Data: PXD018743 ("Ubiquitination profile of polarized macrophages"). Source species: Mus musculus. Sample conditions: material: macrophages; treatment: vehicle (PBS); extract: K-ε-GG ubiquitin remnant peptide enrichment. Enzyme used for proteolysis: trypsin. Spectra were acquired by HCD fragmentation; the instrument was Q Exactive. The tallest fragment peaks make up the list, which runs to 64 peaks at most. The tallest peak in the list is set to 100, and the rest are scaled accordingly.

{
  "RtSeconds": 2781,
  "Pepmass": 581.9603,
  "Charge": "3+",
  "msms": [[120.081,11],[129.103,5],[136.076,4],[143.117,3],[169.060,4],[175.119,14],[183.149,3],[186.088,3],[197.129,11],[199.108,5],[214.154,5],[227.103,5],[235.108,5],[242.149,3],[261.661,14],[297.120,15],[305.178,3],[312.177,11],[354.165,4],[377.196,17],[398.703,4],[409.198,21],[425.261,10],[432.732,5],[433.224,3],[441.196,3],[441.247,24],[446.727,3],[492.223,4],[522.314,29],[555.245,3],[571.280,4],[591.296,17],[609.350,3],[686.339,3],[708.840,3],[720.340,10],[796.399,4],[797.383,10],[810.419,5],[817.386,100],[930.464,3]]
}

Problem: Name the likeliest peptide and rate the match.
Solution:
  QLESNK[GG]IPEVDMAR | 0.99

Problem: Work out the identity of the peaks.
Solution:
  817.386 y7+
  409.198 y7++
  377.196 y3+
  591.296 y5+
  175.119 y1+
  720.340 y6+
  797.383 b6-NH3+
  227.103 internal PE
  199.108 internal PE-CO
  214.154 a2+
  796.399 b6-H2O+
  398.703 b6-H2O++
  354.165 b3-NH3+
  492.223 y4+
  441.196 b4-NH3+
  555.245 b5-NH3+
  930.464 y8+
  242.149 b2+